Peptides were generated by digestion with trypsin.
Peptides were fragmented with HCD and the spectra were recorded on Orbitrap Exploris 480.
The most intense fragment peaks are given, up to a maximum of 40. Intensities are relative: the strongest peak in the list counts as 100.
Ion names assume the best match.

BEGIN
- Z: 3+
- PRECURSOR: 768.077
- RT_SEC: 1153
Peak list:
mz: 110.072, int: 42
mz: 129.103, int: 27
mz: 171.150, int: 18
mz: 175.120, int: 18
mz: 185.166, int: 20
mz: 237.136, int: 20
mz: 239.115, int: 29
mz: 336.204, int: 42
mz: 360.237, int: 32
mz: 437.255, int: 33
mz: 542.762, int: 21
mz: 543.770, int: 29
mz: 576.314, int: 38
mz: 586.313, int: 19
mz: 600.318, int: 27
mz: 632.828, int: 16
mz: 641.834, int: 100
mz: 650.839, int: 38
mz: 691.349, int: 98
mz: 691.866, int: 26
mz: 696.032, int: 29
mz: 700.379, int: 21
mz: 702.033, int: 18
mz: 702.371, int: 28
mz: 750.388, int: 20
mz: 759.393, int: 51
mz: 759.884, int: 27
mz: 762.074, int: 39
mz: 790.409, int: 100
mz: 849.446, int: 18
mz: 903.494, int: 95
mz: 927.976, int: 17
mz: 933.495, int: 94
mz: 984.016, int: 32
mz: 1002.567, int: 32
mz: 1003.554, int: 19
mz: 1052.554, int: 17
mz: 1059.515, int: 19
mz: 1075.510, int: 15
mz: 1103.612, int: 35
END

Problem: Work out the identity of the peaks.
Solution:
175.120,y1
360.237,y3
576.314,y5
691.349,y6
790.409,y7
903.494,y8
1002.567,y9
1103.612,y10
849.446,y16 2+
933.495,y18 2+
984.016,y19 2+
1052.554,y20 2+
702.033,y20 3+
336.204,b3
437.255,b4
543.770,b11 2+
600.318,b12 2+
650.839,b13 2+
700.379,b14 2+
641.834,b13-H2O 2+
171.150,a2
762.074,precursor-H2O 3+
237.136,internal VH
239.115,internal HT
110.072,imm(H)
702.371,y20 3+ M+1

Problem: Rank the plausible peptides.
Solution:
1. VVHTPAHTEGGLTVLVDTDKGR: high